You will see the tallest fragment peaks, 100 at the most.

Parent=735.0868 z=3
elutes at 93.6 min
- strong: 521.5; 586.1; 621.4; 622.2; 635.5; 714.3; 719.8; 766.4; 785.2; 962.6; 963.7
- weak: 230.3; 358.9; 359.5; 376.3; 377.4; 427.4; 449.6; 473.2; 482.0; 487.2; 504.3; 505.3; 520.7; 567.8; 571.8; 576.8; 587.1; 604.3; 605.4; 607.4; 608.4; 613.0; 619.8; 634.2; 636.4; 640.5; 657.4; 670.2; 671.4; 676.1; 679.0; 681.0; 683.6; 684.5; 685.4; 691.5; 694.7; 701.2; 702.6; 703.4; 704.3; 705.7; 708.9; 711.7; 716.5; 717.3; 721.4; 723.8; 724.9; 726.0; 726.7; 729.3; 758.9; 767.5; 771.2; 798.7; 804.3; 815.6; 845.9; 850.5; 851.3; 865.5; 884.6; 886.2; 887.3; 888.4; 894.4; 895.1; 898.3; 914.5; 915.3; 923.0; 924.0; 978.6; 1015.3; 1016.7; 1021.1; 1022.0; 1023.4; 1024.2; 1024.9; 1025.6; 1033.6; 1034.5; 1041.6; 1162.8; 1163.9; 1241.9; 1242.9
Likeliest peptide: [+229.1629]-EK[+229.1629]PLDEAPVMMQK[+229.1629] (99%)
Formula: C89[13C]12H170N19[15N]3O27S2; Monoisotopic mass: 2202.2361 Da; Bond coverage: 9 of 12; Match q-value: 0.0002; Taxon: Paratrimastix pyriformis; Residues whose order the peaks leave open: E1-K2, P3-D5
Ions assigned:
- b5++, 521.5
- b9++, 719.8
- b6++, 586.1
- b7++, 621.4
- y6, 962.6
- b10++, 785.2
- y3, 635.5
- y4, 766.4
- y6++, 482.0
- b8++, 670.2
- y2, 504.3
- b7, 1241.9
- y8, 1162.8
- y4 isotope, 767.5
- y1, 376.3
- b11++, 850.5
- b7 isotope, 1242.9
- b2++, 358.9
- y5, 865.5
- y3 isotope, 636.4
- y7, 1033.6
- y2 isotope, 505.3
- b2, 716.5
- b5, 1041.6
- y1 isotope, 377.4
- y7 isotope, 1034.5

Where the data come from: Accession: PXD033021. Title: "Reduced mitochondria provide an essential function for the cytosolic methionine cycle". Species of origin: Paratrimastix pyriformis. The sample: material: cells; tmt channels: differential centrifugation subcellular fractions (LOPIT). Enzyme: trypsin. Spectra were acquired by CID fragmentation; the instrument was Orbitrap Fusion. Fragment masses are of low resolution, good to about 0.5 m/z.